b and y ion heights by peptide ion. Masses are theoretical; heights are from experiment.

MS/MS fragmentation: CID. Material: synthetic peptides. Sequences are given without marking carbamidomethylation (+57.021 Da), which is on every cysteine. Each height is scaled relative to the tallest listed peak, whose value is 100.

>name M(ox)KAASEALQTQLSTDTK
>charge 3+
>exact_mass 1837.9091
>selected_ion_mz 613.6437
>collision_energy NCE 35
m/e,Abund,annotation
248.1605,20,y2
353.1654,14,b7^2
363.1874,17,y3
396.7085,6,y7^2
409.7075,54,b8^2
418.2119,6,b4
447.2324,20,y8^2
464.2351,49,y4
473.7368,49,b9^2
505.2439,6,b5
511.2617,20,y9^2
524.2606,46,b10^2
551.2672,77,y5
567.8037,11,y10^2
588.2899,80,b11^2
634.2865,6,b6
644.8319,100,b12^2
664.3512,57,y6
688.3480,46,b13^2
705.3236,43,b7
738.8718,23,b14^2
792.4098,31,y7
796.3853,57,b15^2
818.4077,31,b8
846.9091,43,b16^2
893.4575,51,y8
946.4662,17,b9
1021.5161,23,y9
1047.5139,6,b10

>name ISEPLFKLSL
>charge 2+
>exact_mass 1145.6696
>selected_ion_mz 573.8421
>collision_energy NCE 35
m/e,Abund,annotation
201.1234,8,b2
219.1339,13,y2
330.1660,9,b3
332.2180,4,y3
360.7364,2,y6^2
409.2627,19,y7^2
427.2187,3,b4
460.3130,23,y4
464.7787,10,b8^2
473.7840,14,y8^2
508.2948,31,b9^2
517.3000,13,y9^2
540.3028,4,b5
607.3813,10,y5
687.3712,11,b6
720.4655,5,y6
815.4662,5,b7
817.5182,100,y7
928.5502,19,b8
946.5608,12,y8
1015.5823,9,b9
1033.5928,9,y9

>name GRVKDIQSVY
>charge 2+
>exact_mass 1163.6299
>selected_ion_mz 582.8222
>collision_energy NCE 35
m/e,Abund,annotation
182.0812,3,y1
214.1299,3,b2
278.6637,2,b5^2
281.1496,4,y2
313.1983,3,b3
335.2057,8,b6^2
368.1816,3,y3
399.2350,24,b7^2
426.7267,18,y7^2
441.2932,13,b4
442.7511,14,b8^2
476.2609,4,y8^2
492.2853,100,b9^2
496.2402,5,y4
554.3115,5,y9^2
556.3202,48,b5
609.3243,7,y5
669.4042,19,b6
724.3512,4,y6
797.4628,39,b7
852.4462,3,y7
884.4948,10,b8
951.5146,2,y8
983.5632,2,b9

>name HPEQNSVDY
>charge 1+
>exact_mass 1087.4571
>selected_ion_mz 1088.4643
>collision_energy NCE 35
m/e,Abund,annotation
483.2086,1,y4
492.2201,3,b4
597.2515,4,y5
606.2631,4,b5
693.2951,4,b6
725.3101,39,y6
792.3635,17,b7
854.3527,26,y7
907.3904,65,b8
951.4054,100,y8

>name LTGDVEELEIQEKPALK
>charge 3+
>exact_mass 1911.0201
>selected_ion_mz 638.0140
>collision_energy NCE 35
m/e,Abund,annotation
215.1390,4,b2
387.1874,1,b4
428.2867,1,y4
463.7871,2,y8^2
486.2558,1,b5
584.8505,2,y10^2
649.3718,2,y11^2
713.8930,13,y12^2
763.4272,8,y13^2
820.9407,4,y14^2
849.4514,100,y15^2
899.9753,24,y16^2

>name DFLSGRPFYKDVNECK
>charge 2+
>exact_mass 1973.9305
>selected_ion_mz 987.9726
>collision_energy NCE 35
m/e,Abund,annotation
307.1435,15,y2
376.1867,2,b3
436.1860,8,y3
460.7349,2,b8^2
463.2187,2,b4
528.2449,11,y8^2
550.2290,18,y4
601.7792,6,y9^2
606.3140,8,b10^2
649.2974,50,y5
650.3055,8,y10^2
663.8275,5,b11^2
676.3413,26,b6
713.3617,6,b12^2
728.3561,10,y11^2
756.8668,5,y12^2
764.3243,27,y6
770.3832,11,b13^2
773.3940,3,b7
800.3828,19,y13^2
834.9045,5,b14^2
856.9249,2,y14^2
892.4193,18,y7
914.9198,19,b15^2
920.4625,16,b8
930.4591,100,y15^2
1055.4827,8,y8
1083.5258,19,b9
1202.5510,2,y9
1211.6207,45,b10
1299.6038,19,y10
1326.6477,56,b11
1425.7162,18,b12
1512.7263,5,y12
1539.7590,11,b13
1599.7584,10,y13
1668.8016,19,b14
1828.8323,2,b15